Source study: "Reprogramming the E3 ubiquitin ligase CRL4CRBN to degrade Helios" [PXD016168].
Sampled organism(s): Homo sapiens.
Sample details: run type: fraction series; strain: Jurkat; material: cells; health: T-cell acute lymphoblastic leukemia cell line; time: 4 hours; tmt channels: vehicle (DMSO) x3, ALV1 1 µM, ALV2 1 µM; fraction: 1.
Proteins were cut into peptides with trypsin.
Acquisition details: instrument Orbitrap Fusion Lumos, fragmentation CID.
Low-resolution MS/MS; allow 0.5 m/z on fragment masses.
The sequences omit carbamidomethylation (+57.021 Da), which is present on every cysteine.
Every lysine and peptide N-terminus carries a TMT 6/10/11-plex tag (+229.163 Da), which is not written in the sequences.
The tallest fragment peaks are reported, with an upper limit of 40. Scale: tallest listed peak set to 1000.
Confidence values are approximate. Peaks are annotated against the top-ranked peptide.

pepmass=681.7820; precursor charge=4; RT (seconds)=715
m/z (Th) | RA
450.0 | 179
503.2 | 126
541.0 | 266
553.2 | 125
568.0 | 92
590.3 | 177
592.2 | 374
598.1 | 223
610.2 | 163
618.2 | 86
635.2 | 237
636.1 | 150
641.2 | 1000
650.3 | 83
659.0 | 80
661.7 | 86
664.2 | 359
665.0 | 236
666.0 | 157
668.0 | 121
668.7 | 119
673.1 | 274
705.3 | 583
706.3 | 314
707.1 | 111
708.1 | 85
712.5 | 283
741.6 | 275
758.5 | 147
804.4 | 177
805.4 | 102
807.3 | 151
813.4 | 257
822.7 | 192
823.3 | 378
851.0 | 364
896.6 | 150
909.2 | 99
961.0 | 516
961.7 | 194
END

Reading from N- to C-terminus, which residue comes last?
Arginine, symbol R.

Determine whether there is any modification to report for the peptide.
Yes. Modification entry: oxidation on M5 and oxidation on M12.

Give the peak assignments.
503.2 = y4, 590.3 = y5, 705.3 = y6, 804.4 = y7, 851.0 = y14(2+), 650.3 = b8(2+), 758.5 = b10(2+), 823.3 = b11(2+), 896.6 = b12(2+), 961.0 = b13(2+), 641.2 = b13(3+), 706.3 = y6 M+1, 805.4 = y7 M+1

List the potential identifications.
HDHEM(ox)EDCDTEM(ox)EVDSSQLR
P(correct): 0.99

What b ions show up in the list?
b8, b10, b11, b12 and b13.

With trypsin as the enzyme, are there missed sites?
There are none.